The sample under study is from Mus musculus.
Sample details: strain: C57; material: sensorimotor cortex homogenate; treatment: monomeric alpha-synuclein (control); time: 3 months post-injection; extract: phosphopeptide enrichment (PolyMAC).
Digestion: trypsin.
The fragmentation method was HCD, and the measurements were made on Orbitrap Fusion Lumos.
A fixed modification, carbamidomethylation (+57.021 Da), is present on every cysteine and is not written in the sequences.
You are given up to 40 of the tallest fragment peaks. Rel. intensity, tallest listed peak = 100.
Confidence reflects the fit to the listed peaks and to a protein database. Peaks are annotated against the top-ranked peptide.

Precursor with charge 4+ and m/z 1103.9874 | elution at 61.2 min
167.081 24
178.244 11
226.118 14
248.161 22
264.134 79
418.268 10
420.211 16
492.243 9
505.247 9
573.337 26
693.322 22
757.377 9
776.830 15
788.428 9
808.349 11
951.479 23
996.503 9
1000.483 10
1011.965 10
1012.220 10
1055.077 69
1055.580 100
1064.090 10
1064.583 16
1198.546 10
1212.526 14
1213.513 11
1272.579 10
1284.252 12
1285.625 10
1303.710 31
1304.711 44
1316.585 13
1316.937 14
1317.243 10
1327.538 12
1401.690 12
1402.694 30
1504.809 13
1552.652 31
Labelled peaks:
1552.65	y13
693.32	y6
248.16	y2
420.21	y4
776.83	y13 2+
1212.53	y10
1327.54	y11
808.35	y7
1285.63	b14
Putative IDs:
1. MASPPPSGPPSAAHTPFHQS[Phospho]PVEEKSEPQDFQEDSWGDTK	less likely, 20%
2. MAS[Phospho]PPPSGPPSAAHTPFHQSPVEEKSEPQDFQEDSWGDTK	less likely, 15%
3. MASPPPSGPPSAAHT[Phospho]PFHQSPVEEKSEPQDFQEDSWGDTK	less likely, 10%
The peaks do not settle the modification site.